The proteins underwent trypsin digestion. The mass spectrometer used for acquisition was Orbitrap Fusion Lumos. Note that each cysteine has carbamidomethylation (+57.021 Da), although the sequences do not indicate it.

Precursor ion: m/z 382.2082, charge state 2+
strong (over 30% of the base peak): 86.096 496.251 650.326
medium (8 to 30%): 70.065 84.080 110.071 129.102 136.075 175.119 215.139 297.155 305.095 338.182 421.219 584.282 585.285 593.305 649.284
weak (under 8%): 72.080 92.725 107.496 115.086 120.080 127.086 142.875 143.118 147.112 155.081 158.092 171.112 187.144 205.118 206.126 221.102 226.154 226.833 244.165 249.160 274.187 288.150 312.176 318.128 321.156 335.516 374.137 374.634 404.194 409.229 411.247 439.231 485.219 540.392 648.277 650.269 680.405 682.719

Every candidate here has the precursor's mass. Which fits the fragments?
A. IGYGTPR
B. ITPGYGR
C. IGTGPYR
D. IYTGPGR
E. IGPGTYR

Chosen: E (IGPGTYR). For the b and y ions, the match counts are 5 for A, 3 for B, 6 for C, 2 for D and 8 for E.

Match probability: 99%
Interpreted peaks: 175.12 = y1, 338.18 = y2, 439.23 = y3, 496.25 = y4, 593.31 = y5, 297.16 = y5 2+, 650.33 = y6, 171.11 = b2, 158.09 = y1-NH3, 321.16 = y2-NH3, 421.22 = y3-H2O, 288.15 = y5-H2O 2+, 143.12 = a2, 127.09 = int GP-CO, 155.08 = int GP, 70.07 = imm. P, 86.10 = imm. L/I, 136.08 = imm. Y